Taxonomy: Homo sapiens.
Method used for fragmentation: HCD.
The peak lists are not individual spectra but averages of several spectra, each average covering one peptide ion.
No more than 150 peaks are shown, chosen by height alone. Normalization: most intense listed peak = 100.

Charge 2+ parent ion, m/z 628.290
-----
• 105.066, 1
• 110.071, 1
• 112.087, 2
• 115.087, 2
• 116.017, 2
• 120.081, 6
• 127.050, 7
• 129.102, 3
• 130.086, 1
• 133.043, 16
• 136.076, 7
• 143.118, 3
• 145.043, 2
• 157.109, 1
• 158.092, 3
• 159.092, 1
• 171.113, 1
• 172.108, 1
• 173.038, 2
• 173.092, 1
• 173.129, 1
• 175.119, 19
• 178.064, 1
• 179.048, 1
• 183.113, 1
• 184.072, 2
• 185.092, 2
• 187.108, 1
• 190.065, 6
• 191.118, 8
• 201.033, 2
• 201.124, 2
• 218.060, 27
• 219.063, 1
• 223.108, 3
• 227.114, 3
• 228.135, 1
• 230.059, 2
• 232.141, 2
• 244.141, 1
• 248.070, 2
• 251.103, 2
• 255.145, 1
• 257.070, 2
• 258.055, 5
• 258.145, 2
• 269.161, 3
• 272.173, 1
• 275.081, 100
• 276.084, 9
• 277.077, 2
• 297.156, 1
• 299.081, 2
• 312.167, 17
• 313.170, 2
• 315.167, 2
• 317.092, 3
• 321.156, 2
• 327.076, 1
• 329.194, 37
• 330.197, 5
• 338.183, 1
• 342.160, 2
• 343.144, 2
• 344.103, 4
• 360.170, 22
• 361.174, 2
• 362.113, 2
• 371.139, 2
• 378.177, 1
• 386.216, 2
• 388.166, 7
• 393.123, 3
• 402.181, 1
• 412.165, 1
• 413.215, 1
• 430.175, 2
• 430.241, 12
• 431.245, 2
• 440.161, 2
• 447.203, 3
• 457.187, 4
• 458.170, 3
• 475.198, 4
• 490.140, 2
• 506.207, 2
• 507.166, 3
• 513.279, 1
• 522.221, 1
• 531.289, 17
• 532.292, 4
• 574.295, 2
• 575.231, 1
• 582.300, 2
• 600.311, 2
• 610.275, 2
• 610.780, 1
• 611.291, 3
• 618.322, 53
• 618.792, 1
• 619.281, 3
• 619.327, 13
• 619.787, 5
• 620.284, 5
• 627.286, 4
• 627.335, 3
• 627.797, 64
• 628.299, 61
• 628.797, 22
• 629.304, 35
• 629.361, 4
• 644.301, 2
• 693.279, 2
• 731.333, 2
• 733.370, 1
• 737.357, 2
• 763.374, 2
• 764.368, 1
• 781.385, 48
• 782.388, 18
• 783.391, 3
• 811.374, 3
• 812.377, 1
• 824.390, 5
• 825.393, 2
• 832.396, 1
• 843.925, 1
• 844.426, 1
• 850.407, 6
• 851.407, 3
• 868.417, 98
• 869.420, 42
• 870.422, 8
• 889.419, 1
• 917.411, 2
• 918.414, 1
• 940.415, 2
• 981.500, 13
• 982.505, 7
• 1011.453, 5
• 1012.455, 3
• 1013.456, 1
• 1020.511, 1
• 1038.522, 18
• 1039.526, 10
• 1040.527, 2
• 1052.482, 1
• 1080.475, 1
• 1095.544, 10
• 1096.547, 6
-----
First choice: C(cam)GGLSYSTTPGR
Probability correct: 99%
Molecular formula: C51H82N16O19S | Explained intensity: 75% | Cleavages seen: 11 of 11 | Protein: Keratin, type II cuticular Hb5 (KRT85, P78386) | Residues: 454-465 | Taxon: Homo sapiens | Stretches of unproven order: none
Interpreted peaks:
b(3) 275.081
y(8) 868.417
precursor^2 628.299
y(6) 618.322
y(7) 781.385
y(8) iso1 869.420
y(3) 329.194
b(2) 218.060
a(4) 360.170
precursor^2 iso1 628.797
y(1) 175.119
y(7) iso1 782.388
y(10) 1038.522
y(3)-NH3 312.167
y(5) 531.289
a(1) 133.043
y(9) 981.500
y(6) iso1 619.327
y(4) 430.241
y(10) iso1 1039.526
y(11) 1095.544
b(3) iso1 276.084
y(8) iso2 870.422
b(4) 388.166
y(9) iso1 982.505
Y immonium 136.076
y(8)-H2O 850.407
a(2) 190.065
y(11) iso1 1096.547
precursor-H2O^2 iso2 620.284
y(3) iso1 330.197
precursor-H2O^2 iso1 619.787
b(5)-H2O 457.187
b(5) 475.198
y(5) iso1 532.292
internal-GL-CO 143.118
precursor-H2O^2 619.281
y(1)-NH3 158.092
internal-SY-CO 223.108
y(8)-H2O iso1 851.407
y(7) iso2 783.391
a(5) 447.203
a(4) iso1 361.174
internal-GLS 258.145
internal-LS 201.124
y(2) 232.141
y(10) iso2 1040.527
y(3)-NH3 iso1 313.170
y(7)-H2O 763.374
R-NH3 immonium 112.087
internal-GGLS 315.167
b(3)-H2O 257.070
y(4) iso1 431.245
y(6)-H2O 600.311
internal-SY 251.103
internal-GGL 228.135
internal-GL 171.113
b(2) iso1 219.063
y(4)-NH3 413.215
y(5)-H2O 513.279
internal-LS-H2O 183.113
internal-LS-CO 173.129
y(1)-H2O 157.109
y(10)-H2O 1020.511
y(7)-H2O iso1 764.368